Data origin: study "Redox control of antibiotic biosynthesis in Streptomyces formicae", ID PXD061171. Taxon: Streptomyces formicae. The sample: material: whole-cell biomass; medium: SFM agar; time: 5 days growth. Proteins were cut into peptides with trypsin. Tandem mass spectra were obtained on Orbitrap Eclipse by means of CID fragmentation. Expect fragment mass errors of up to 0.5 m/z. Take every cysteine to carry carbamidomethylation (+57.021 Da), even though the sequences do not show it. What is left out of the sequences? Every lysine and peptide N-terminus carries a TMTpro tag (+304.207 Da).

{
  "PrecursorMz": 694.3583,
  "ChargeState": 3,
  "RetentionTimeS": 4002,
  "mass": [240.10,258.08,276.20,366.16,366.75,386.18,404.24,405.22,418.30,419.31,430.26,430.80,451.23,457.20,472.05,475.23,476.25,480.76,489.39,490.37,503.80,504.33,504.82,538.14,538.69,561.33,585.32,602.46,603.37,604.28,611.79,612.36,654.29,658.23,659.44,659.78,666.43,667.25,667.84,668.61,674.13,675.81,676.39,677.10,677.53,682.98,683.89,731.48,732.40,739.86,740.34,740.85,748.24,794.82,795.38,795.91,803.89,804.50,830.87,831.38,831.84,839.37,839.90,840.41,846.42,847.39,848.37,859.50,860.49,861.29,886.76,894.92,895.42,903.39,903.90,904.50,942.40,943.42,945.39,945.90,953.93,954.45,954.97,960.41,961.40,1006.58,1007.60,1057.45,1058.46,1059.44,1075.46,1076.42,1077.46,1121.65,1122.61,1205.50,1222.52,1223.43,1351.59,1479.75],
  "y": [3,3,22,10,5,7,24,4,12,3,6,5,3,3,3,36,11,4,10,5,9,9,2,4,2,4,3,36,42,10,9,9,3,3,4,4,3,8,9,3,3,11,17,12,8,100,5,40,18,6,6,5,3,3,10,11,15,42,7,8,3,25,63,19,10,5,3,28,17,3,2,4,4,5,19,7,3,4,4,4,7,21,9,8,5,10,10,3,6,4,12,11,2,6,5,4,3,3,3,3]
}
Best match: IAIEQFDNDQQAQTR (prob. 0.99)
Modifications: only the fixed ones
Elemental formula: C82[13C]7H142N24[15N]2O31
Error: +1.0 ppm
Backbone bonds with an ion: 12 of 14
Protein: Putative arginine/ornithine binding protein (KY5_5402c, A0A291QF40)
Location: 212-226
Species: Streptomyces formicae
Observed mass: 2080.053 Da
Order taken from the database: E4-Q5, D9-Q10
Identified fragments: y2 276.20, y3 404.24, y4 475.23, y5 603.37, y7 846.42, y8 960.41, y8^2 480.76, y9 1075.46, y10 1222.52, y10^2 611.79, y12 1479.75, b1 418.30, b2 489.39, b3 602.46, b5 859.50, b6 1006.58, b6^2 503.80, b7 1121.65, b7^2 561.33, b10^2 739.86, b11^2 803.89, b12^2 839.90, b13^2 903.90, b14^2 954.45, y3-H2O 386.18, y5-H2O 585.32, y8-NH3 943.42, y9-H2O 1057.45, y9-NH3 1058.46, y10-NH3 1205.50, y6^2 or b4^2 366.16, y11^2 or b9^2 675.81, b4 or y6 731.48, b11-H2O^2 or b11-NH3^2 795.38, y3 13C 405.22, b1 13C 419.31, y4 13C 476.25, y5 13C 604.28, y7 13C 847.39, b5 13C 860.49, y8 13C 961.40, y9-NH3 13C 1059.44, b7 13C 1122.61, y10 13C 1223.43